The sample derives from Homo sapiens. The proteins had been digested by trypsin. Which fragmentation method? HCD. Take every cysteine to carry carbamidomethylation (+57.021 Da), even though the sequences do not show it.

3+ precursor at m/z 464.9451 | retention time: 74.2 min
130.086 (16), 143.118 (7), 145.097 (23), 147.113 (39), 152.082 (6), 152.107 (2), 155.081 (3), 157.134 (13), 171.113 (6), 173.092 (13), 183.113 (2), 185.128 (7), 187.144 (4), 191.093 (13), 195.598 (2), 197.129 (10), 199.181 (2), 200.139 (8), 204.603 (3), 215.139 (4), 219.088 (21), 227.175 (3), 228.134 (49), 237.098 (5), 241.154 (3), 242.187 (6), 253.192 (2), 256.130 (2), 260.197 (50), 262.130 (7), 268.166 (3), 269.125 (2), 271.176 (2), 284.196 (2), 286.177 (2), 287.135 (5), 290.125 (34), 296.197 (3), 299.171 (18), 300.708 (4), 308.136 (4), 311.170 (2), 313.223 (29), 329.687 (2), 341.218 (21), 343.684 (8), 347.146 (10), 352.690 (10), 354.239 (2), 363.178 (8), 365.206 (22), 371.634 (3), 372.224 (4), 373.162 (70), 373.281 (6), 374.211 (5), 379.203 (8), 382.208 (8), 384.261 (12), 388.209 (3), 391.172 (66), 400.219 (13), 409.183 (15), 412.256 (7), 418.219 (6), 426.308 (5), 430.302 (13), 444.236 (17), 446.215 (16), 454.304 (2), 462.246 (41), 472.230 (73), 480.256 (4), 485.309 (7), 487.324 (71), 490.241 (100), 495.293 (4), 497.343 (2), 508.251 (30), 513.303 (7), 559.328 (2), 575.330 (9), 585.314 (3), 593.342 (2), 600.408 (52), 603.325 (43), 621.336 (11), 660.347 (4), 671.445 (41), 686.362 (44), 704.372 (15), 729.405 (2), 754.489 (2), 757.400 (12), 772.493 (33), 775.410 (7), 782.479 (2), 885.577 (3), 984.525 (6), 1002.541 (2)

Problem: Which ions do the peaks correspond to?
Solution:
147.113  y_1 +K
260.197  y_2 +L
373.281  y_3 +I
187.144  y_3^2+
430.302  y_4 +G
487.324  y_5 +G
600.408  y_6 +L
300.708  y_6^2+
671.445  y_7 +A
772.493  y_8 +T
885.577  y_9 +L
237.098  b_2 +[Acetyl]-HG
308.136  b_3 +A
409.183  b_4 +T
508.251  b_5 +V
621.336  b_6 +L
311.170  b_6^2+
130.086  y_1-17
242.187  y_2-18
754.489  y_8-18
219.088  b_2-18
290.125  b_3-18
391.172  b_4-18
490.241  b_5-18
603.325  b_6-18
704.372  b_7-18
352.690  b_7-18^2+
775.410  b_8-18
388.209  b_8-18^2+
1002.541  b_11-18
152.082  a_1
480.256  a_5
593.342  a_6
143.118  int(LG-28)
145.097  int(AT-28)
155.081  int(AT-18)
157.134  int(AL-28)
171.113  int(LG)
173.092  int(AT)
185.128  int(AL)
197.129  int(LT-18)
199.181  int(IL-28)
215.139  int(LT)
227.175  int(IL)
228.134  int(LGG)
268.166  int(LTA-18)
284.196  int(GIL)
286.177  int(LTA)
299.171  int(ALGG)
341.218  int(LGGI)

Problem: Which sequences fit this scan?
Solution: [Acetyl]-HGATVLTALGGILK
Match probability: 99%

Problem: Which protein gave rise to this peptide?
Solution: Myoglobin (MB, P02144), residues 65 to 78.

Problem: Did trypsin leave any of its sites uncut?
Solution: Zero missed sites.